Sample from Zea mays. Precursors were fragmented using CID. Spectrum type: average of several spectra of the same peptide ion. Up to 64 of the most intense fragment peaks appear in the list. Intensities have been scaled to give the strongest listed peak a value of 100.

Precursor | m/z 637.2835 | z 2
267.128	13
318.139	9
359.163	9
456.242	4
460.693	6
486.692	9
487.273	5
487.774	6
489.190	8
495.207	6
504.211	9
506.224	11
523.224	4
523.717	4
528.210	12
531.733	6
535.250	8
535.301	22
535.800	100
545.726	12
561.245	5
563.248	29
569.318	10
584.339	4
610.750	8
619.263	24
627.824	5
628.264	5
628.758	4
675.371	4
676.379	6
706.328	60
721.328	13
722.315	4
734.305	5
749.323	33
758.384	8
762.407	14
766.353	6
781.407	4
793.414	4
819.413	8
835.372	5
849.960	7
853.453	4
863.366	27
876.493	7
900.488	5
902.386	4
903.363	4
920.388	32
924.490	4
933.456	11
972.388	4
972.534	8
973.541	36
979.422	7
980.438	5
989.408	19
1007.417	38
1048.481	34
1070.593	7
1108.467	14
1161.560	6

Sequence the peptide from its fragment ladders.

For the precursor at m/z 637.2835 in charge state 2+, the neutral mass is 1272.552 Da.

b-ion series, N-terminus onward, starting at 1.007 (a proton):
b ion 359.163: +358.156 = an open gap
b ion 506.224: +147.061 = F
b ion 563.248: +57.024 = G
b ion 749.323: +186.075 = W
b ion 863.366: +114.043 = N
b ion 920.388: +57.022 = G
b ion 1007.417: +87.029 = S
b ion 1108.467: +101.050 = T
Remainder from the last b ion to MH+ minus water: 147.08 = F

Combined: [358.156]FGWNGSTF. These steps give only the mass of each gap.

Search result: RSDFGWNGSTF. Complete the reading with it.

The gap of 358.156 is RSD, calculated 358.160.
Peptide mass: 1272.552 Da (calculated).

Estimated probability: 99%
Assignments:
m/z 267.13: y2
m/z 359.16: b3
m/z 506.22: b4
m/z 563.25: b5
m/z 749.32: b6
m/z 863.37: b7
m/z 920.39: b8
m/z 460.69: b8^2
m/z 1007.42: b9
m/z 504.21: b9^2
m/z 1108.47: b10
m/z 902.39: b8-H2O
m/z 903.36: b8-NH3
m/z 989.41: b9-H2O
m/z 495.21: b9-H2O^2
m/z 545.73: b10-H2O^2
m/z 535.25: a5
m/z 721.33: a6
m/z 835.37: a7
m/z 979.42: a9
m/z 628.26: precursor-H2O^2
m/z 628.76: precursor-NH3^2
m/z 980.44: a9 isotope